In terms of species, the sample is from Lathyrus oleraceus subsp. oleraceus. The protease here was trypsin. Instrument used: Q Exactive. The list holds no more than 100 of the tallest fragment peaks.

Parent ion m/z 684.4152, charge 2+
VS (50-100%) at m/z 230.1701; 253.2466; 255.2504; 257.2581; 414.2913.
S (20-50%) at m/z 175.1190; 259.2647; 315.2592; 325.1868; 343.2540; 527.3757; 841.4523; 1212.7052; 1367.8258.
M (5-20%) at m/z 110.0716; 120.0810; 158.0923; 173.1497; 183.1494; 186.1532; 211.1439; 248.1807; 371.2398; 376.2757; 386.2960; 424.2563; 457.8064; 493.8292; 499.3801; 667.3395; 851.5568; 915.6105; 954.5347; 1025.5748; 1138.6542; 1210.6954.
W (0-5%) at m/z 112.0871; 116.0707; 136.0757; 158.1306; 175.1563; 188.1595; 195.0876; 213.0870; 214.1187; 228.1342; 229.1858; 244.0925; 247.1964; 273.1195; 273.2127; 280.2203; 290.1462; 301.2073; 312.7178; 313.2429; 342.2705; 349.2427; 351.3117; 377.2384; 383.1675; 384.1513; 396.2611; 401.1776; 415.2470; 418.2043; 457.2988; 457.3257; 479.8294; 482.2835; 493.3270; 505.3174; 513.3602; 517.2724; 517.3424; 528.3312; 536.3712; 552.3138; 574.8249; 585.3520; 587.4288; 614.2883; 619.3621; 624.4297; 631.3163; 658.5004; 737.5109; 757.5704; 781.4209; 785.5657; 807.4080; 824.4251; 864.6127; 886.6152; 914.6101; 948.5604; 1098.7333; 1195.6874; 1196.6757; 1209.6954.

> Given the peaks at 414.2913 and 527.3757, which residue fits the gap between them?
The residue mass of leucine or isoleucine (L/I) is 113.0841, which matches the gap of 113.0844.

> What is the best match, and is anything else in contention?
[TMT6plex]-IAIPINVQDR (prob. 99%)

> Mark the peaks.
175.1190: y1, 290.1462: y2, 418.2043: y3, 517.2724: y4, 631.3163: y5, 841.4523: y7, 954.5347: y8, 1025.5748: y9, 343.2540: b1, 414.2913: b2, 527.3757: b3, 624.4297: b4, 737.5109: b5, 851.5568: b6, 158.0923: y1-NH3, 273.1195: y2-NH3, 401.1776: y3-NH3, 614.2883: y5-NH3, 824.4251: y7-NH3, 315.2592: a1, 386.2960: a2, 499.3801: a3, 1367.8258: p, 325.1868: internal PIN, 424.2563: internal PINV, 552.3138: internal PINVQ, 667.3395: internal PINVQD, 112.0871: Imm-R-NH3, 230.1701: intact tag

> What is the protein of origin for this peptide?
T-complex protein 1 subunit gamma (KIW84_013250, A0A9D5BJK4, Pisum sativum), residues 220 to 229.

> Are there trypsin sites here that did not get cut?
It has none.